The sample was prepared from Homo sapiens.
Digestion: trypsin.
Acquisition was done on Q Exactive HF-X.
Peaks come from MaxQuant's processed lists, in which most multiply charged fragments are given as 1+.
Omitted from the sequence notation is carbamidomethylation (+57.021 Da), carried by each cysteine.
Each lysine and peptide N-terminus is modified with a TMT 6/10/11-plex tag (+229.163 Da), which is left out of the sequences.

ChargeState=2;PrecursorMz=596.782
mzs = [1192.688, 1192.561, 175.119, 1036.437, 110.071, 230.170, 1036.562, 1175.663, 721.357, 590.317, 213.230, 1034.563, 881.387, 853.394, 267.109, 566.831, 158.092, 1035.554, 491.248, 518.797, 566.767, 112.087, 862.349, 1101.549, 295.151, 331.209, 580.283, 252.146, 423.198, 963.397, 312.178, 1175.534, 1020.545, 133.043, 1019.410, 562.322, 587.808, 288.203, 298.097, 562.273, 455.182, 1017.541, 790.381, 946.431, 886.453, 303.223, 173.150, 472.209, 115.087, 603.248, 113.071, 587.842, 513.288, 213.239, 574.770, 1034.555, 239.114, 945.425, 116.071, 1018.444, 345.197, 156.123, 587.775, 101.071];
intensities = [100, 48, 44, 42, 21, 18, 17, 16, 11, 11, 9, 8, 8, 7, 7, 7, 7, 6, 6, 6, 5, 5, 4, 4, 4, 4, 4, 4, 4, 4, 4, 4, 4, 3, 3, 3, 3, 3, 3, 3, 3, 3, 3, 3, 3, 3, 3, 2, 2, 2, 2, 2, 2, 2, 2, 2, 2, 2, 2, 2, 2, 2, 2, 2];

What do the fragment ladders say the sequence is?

At charge 2+, a precursor m/z of 596.782 gives a neutral mass of 1191.549 Da.

y ions, from the C-terminus, starting at water plus a proton (19.018):
y1 175.119: +156.101 = R
y2 312.178: +137.059 = H
y3 472.209: +160.031 = C(+57.02)
y4 603.248: +131.039 = M
y6 862.349: +259.101 = a gap that could be C(+57.02) + V, or M + Q
Subtract the last y ion from the whole peptide (MH+): 330.21 = T with the terminal +229.16

b fragments, read from the N-terminus, starting with one proton (1.007):
b2 491.248: +490.241 = a gap that could be C(+57.02) + T, or M(+15.99) + N, after taking off the terminal +229.16
b3 590.317: +99.069 = V
b4 721.357: +131.040 = M
b5 881.387: +160.030 = C(+57.02)
b6 1018.444: +137.057 = H
Last b -> MH+ - H2O (whole peptide): 156.10 = R

Joining the ladders at b 491.248 and y 862.349: 160.03 = C(+57.02)

The matching sequence is TCVMCHR, which has a calculated mass of 1191.551 Da.

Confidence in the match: 99%
Identified fragments: y1 at 175.119, y2 at 312.178, y3 at 472.209, y4 at 603.248, y6 at 862.349, b2 at 491.248, b3 at 590.317, b4 at 721.357, b5 at 881.387, b6 at 1018.444, y1-NH3 at 158.092, y2-NH3 at 295.151, y3-NH3 at 455.182, a1 at 303.223, a3 at 562.322, a5 at 853.394, parent-H2O++ at 587.775, parent at 1192.561, imm H at 110.071, imm R-NH3 at 112.087, imm C(cam) at 133.043, tag ion at 230.170